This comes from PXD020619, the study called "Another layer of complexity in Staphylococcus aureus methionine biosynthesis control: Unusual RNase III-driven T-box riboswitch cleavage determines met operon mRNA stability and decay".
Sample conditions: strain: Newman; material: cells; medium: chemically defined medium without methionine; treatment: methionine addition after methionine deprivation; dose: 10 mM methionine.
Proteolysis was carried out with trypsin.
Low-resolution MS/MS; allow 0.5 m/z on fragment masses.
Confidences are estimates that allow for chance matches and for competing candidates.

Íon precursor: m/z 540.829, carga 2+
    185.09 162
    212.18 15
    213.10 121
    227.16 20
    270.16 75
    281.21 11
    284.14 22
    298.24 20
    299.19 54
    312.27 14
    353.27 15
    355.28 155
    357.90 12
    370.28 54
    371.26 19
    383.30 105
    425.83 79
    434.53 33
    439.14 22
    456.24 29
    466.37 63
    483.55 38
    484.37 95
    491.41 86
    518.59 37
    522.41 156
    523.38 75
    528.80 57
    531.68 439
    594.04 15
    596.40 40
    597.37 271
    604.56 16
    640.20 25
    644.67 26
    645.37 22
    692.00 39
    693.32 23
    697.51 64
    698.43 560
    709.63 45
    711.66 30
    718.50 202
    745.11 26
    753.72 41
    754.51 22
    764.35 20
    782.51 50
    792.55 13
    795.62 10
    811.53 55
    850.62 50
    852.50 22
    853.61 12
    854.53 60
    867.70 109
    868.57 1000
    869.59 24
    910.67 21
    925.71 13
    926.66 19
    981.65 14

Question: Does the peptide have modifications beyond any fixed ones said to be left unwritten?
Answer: Yes, it is modified: a heavy SILAC label on K12.

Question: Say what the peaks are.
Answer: {"a2": 185.09, "y2": 212.18, "b2": 213.10, "b3": 270.16, "y3": 299.19, "a4": 355.28, "y4": 370.28, "y4 isotope": 371.26, "b4": 383.30, "b5": 484.37, "y11++": 491.41, "y6-H2O": 522.41, "precursor-H2O++": 531.68, "y7": 597.37, "y8": 698.43, "b9": 782.51, "y9": 811.53, "y10-H2O": 850.62, "y10": 868.57, "b10": 869.59}

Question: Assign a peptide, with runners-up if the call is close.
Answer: VIGLTGGIASGK(+8.01) (confidence 99%)

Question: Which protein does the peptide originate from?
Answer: Dephospho-CoA kinase (coaE, P63830), residues 4 to 15.